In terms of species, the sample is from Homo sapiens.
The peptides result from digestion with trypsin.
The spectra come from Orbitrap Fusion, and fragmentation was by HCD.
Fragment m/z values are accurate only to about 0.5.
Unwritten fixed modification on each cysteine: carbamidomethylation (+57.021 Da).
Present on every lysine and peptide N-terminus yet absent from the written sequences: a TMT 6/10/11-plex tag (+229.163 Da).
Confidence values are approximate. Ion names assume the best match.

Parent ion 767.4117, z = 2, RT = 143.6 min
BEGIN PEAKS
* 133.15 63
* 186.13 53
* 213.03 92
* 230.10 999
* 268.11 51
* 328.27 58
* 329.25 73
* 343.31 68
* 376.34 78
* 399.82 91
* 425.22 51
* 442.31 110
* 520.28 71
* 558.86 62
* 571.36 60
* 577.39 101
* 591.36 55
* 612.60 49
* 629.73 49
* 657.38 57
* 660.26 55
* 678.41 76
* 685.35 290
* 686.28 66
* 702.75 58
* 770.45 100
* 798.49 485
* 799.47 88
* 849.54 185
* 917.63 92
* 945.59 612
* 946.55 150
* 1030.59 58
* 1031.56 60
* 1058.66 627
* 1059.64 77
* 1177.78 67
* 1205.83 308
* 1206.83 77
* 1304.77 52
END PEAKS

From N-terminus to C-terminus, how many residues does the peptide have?
Its length is 11 residues.

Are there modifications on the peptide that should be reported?
Modifications to report: none.

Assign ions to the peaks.
y1 133.15; y2 230.10; y3 329.25; b2 442.31; b3 571.36; a4 657.38; b4 685.35; b4 isotope 686.28; a5 770.45; b5 798.49; b5 isotope 799.47; y7 849.54; a6 917.63; b6 945.59; a7 1030.59; b7 1058.66; b7 isotope 1059.64; a8 1177.78; b8 1205.83; b8 isotope 1206.83; b9 1304.77

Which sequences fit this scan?
PDENIFLFVPN 0.99

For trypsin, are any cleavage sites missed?
No.